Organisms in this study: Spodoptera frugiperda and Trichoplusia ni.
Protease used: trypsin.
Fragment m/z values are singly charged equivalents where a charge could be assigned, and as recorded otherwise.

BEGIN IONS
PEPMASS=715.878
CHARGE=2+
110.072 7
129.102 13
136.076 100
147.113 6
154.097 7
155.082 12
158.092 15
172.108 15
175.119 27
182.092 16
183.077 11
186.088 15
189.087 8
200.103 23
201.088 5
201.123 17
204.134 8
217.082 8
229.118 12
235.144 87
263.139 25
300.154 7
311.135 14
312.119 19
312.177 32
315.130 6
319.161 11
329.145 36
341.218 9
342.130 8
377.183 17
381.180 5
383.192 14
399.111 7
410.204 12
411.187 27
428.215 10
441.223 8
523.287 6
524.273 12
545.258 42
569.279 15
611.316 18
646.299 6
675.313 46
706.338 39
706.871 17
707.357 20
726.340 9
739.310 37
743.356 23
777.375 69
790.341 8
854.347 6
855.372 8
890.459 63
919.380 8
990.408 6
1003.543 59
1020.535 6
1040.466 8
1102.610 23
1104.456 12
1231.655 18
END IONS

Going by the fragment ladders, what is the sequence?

Neutral mass 1429.741 Da (precursor m/z 715.878, 2+).

y fragments, read from the C-terminus, starting with one water and one proton (19.018):
y1 175.119: +156.101 = R
y2 312.177: +137.058 = H
y3 441.223: +129.046 = E
y4 569.279: +128.056 = Q
y5 706.338: +137.059 = H
y6 777.375: +71.037 = A
y7 890.459: +113.084 = L/I
y8 1003.543: +113.084 = L/I
y9 1102.610: +99.067 = V
y10 1231.655: +129.045 = E
Remaining mass between the last y ion and MH+: 199.09 = a gap consistent with A + Q

Start at 1.007 (a proton) and follow the b series from the N-terminus:
b2 200.103: +199.096 = a gap consistent with A + Q
b3 329.145: +129.042 = E
b4 428.215: +99.070 = V

These singly charged ions give only part of the sequence: <199.096>EVLLAHQEHR. Leu and Ile weigh the same, so both are written L.

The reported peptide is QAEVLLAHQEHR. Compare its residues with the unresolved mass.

The gap of 199.096 is QA, calculated 199.096.
The whole peptide comes to 1429.743 Da, against 1429.741 measured.

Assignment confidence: 0.99
Peaks accounted for:
- y1, 175.119
- y2, 312.177
- y3, 441.223
- y4, 569.279
- y5, 706.338
- y6, 777.375
- y7, 890.459
- y8, 1003.543
- y9, 1102.610
- y10, 1231.655
- b2, 200.103
- b3, 329.145
- b4, 428.215
- y1-17, 158.092
- b2-18, 182.092
- b2-17, 183.077
- b3-18, 311.135
- b3-17, 312.119
- b4-18, 410.204
- b4-17, 411.187
- b5-18, 523.287
- b5-17, 524.273
- a2, 172.108
- p-18^2, 706.871
- internal AE, 201.088
- internal EV-28, 201.123
- internal EV, 229.118
- internal AEV, 300.154
- imm(H), 110.072